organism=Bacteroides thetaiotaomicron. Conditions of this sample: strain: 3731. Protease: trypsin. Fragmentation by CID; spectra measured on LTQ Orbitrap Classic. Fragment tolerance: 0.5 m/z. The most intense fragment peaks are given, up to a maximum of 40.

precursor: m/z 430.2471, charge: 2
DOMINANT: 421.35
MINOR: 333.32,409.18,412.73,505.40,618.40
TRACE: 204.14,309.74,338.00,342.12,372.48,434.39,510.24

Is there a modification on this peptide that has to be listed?
No, none to report.

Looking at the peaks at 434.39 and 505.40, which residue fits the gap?
A gap of 71.01 fits alanine (A), residue mass 71.04.

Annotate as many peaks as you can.
y2 at 204.14, y3 at 333.32, precursor-H2O 2+ at 421.35, y4 at 434.39, y5 at 505.40, y6 at 618.40

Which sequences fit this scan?
QILATEGK
Reliability: 99%

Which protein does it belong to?
DNA-binding response regulator (rprY, A0A0P0FLG5), residues 146 to 153.

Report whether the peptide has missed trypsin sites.
Missed sites: 0.

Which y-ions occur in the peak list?
y2, y3, y4, y5 and y6.

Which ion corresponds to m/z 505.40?
That's y5 at m/z 505.40, in other words the last 5 residues (ATEGK), charge 1+.